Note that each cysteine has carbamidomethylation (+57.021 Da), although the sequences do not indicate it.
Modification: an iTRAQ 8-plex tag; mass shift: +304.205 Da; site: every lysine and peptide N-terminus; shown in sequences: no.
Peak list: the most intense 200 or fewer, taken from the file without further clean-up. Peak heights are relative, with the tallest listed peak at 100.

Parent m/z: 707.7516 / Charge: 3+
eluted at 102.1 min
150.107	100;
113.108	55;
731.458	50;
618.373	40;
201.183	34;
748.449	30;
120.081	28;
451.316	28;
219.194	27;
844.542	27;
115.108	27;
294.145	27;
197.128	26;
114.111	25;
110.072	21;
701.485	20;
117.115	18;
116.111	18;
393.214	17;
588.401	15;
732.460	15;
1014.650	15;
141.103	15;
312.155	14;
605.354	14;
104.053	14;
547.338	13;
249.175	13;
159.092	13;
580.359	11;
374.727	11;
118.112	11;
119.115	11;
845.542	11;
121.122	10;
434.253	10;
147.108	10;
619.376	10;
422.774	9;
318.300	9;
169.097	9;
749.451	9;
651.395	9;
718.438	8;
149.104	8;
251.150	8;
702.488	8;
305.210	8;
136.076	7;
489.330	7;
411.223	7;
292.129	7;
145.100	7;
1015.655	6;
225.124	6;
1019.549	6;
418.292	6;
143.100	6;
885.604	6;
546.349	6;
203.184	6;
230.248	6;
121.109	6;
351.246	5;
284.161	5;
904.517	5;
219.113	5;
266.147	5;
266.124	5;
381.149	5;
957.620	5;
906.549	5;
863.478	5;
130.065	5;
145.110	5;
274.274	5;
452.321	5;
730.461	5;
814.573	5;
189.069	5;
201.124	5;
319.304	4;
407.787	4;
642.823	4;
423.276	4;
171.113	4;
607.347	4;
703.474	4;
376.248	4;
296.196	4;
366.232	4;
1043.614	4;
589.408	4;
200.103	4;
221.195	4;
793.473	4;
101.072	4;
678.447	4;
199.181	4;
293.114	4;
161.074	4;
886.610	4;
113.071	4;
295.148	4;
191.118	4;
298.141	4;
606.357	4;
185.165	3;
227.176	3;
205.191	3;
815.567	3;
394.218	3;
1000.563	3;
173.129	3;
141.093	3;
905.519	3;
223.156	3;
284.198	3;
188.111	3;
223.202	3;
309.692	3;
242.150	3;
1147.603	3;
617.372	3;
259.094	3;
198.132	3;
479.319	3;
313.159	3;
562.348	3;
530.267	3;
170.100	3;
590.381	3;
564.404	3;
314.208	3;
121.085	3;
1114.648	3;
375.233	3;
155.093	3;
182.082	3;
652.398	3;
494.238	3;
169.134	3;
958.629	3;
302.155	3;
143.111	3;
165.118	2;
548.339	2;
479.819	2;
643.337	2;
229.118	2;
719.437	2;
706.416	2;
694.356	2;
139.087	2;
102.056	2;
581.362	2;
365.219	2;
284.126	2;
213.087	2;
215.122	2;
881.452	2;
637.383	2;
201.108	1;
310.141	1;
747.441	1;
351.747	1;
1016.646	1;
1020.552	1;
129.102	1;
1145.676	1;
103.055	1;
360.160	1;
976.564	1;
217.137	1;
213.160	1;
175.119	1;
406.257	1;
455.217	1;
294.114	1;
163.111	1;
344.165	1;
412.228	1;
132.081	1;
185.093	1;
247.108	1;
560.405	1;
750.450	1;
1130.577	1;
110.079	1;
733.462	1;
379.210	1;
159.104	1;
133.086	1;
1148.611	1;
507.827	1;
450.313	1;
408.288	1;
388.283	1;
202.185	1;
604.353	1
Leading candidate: ELAILLGMLDPAEK [very strong, 99%]
Modified residues: only the fixed ones | Formula: C82[13C]14H165N21[15N]2O27S | Monoisotopic mass: 2120.2376 Da | Precursor error: -2.2 ppm | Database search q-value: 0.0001 | Taxon: Homo sapiens | Measured neutral mass: 2120.233 Da | Stretches of unproven order: none
Ions assigned: 102.06 [immonium E] | 104.05 [immonium M] | 113.11 [reporter] | 114.11 [reporter] | 115.11 [reporter] | 116.11 [reporter] | 117.12 [reporter] | 118.11 [reporter] | 119.12 [reporter] | 121.11 [reporter] | 121.12 [reporter] | 284.20 [internal-LLG] | 298.14 [internal-PAE] | 305.21 [intact tag] | 360.16 [internal-MLD] | 374.73 [y4++] | 375.23 [y4++ iso1] | 406.26 [a1] | 434.25 [b1] | 451.32 [y1] | 452.32 [y1 iso1] | 547.34 [b2] | 548.34 [b2 iso1] | 562.35 [y2-H2O] | 580.36 [y2] | 581.36 [y2 iso1] | 590.38 [a3] | 618.37 [b3] | 619.38 [b3 iso1] | 651.40 [y3] | 652.40 [y3 iso1] | 731.46 [b4] | 732.46 [b4 iso1] | 733.46 [b4 iso2] | 748.45 [y4] | 749.45 [y4 iso1] | 750.45 [y4 iso2] | 844.54 [b5] | 845.54 [b5 iso1] | 863.48 [y5] | 957.62 [b6] | 958.63 [b6 iso1] | 976.56 [y6] | 1014.65 [b7] | 1015.66 [b7 iso1] | 1147.60 [y8-NH3] | 1148.61 [y8-NH3 iso1]

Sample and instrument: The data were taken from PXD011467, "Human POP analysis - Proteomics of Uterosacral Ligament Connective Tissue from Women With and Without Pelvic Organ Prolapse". Biological source: Homo sapiens. The protease here was trypsin. Mass spectrometer used: Q Exactive.